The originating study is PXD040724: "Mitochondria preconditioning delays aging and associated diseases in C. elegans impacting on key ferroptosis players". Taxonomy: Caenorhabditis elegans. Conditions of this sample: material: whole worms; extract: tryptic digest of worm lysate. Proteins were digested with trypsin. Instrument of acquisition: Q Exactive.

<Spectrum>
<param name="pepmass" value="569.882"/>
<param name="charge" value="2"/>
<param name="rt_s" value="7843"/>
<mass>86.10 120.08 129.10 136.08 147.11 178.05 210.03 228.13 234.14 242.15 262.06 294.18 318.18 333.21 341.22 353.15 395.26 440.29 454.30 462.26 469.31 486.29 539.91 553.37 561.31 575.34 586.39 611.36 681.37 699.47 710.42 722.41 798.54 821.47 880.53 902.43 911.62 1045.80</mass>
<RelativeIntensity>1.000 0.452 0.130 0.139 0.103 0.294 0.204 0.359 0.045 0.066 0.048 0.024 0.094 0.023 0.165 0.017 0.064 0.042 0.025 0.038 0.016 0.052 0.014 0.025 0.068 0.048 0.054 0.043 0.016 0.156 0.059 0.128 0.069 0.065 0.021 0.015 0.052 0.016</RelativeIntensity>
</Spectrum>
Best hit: LNLVLVQIVK (confidence 99%)
Elemental formula: C54H99N13O13; Matched intensity: 53%; Cleavages seen: 5 of 9; Measured neutral mass: 1137.749 Da; Order taken from the database: L1-N2, V6-V9
Peak labels: {"y1": 147.11, "y5": 586.39, "y6": 699.47, "y7": 798.54, "y8": 911.62, "b2": 228.13, "b3": 341.22, "b4": 440.29, "b5": 553.37, "y1-H2O": 129.10, "y4-H2O": 469.31, "int QI": 242.15, "int LVQI": 454.30, "immonium L/I": 86.10}